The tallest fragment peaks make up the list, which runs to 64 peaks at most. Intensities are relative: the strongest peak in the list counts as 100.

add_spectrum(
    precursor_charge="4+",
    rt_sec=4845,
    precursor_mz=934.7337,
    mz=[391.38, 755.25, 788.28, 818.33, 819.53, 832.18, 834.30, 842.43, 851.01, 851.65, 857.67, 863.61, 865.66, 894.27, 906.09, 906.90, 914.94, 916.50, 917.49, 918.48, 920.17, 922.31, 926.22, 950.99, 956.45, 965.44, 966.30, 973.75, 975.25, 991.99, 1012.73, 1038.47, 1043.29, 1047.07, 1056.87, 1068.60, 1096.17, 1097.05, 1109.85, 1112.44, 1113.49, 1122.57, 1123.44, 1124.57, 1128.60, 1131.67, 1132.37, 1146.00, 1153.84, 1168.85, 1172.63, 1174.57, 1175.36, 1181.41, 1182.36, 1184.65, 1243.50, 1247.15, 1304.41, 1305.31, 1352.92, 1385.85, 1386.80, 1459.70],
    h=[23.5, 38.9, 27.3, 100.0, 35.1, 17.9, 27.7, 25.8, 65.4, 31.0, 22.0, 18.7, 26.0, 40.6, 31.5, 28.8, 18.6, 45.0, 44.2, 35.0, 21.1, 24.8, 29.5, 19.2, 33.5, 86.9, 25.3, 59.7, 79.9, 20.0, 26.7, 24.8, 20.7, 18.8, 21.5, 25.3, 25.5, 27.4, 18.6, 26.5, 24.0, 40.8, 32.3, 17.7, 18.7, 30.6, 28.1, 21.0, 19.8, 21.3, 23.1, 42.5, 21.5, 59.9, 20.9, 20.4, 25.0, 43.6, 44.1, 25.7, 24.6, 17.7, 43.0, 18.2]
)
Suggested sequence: TIDVDAIVNVIDSAEKFVYVAVMDYFPTTQFPK
Certainty: 0.90
Mods: none; Molecular formula: C174H263N37O52S; Calculated mass: 3734.8794 Da; Mass error: +7.0 ppm; From protein: PLD phosphodiesterase domain-containing protein (A0A8W8I7W1); Location: 300-332; Observed mass: 3734.906 Da
Peak identities:
mz,ion
391.38,y(3)
818.33,y(7)
965.44,y(8)
1128.60,y(9)
1243.50,y(10)
1174.57,y(31)^3
1153.84,b(11)
842.43,b(16)^2
1047.07,b(19)^2
1097.05,b(20)^2
1132.37,b(21)^2
1181.41,b(22)^2
1247.15,b(23)^2
1459.70,b(26)^2
1172.63,b(22)-H2O^2
819.53,y(7) iso1
966.30,y(8) iso1

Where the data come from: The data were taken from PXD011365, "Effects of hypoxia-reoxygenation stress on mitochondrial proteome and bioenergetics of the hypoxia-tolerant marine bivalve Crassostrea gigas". The sample derives from Magallana gigas. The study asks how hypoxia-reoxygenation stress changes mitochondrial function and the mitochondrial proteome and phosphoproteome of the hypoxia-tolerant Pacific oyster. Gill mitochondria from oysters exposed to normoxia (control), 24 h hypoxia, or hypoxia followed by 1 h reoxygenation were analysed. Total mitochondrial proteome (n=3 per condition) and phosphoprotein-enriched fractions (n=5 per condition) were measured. Sample conditions: material: gill mitochondria. The enzyme used for digestion was trypsin. The fragmentation method was CID. Expect fragment mass errors of up to 0.5 m/z.